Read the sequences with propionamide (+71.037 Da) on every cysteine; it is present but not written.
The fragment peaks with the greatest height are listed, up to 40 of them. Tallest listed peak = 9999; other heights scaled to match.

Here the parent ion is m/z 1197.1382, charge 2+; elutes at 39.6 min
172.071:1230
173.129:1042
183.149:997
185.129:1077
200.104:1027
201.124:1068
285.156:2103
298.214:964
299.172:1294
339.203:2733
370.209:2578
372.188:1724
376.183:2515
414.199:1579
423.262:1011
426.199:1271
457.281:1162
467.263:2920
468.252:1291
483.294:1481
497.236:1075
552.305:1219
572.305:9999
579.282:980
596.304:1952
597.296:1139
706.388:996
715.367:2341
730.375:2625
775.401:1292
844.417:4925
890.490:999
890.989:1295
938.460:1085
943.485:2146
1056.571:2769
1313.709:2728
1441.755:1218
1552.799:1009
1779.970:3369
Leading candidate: TVNGLEPIQQGSILVNGTPVNDK
Conf.: firm
Mods: none
Chemical formula: C103H173N29O36
Mass error: +0.9 ppm
Share of listed intensity explained: 73%
Bond coverage: 11 of 22
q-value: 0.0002
Order not shown by the fragments: T1-V2, N3-G4, L5-E6, P7-Q9, G11-I13, G17-T18, P19-V20, N21-K23
Annotated peaks:
m/z 172.07: int NG
m/z 173.13: a2
m/z 201.12: b2
m/z 285.16: int NGL
m/z 339.20: int PIQ
m/z 370.21: int IQQ
m/z 372.19: b4
m/z 376.18: y3
m/z 414.20: int NGLE
m/z 426.20: int PVND
m/z 467.26: b5-H2O
m/z 572.31: y5
m/z 596.30: b6-H2O
m/z 730.38: y7
m/z 844.42: y8
m/z 890.49: y17(2+)
m/z 890.99: y17(2+) isotope
m/z 943.49: y9
m/z 1056.57: y10
m/z 1313.71: y13
m/z 1441.76: y14
m/z 1552.80: y15-NH3
m/z 1779.97: y17

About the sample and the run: Protease: trypsin. Instrument of acquisition: Q Exactive.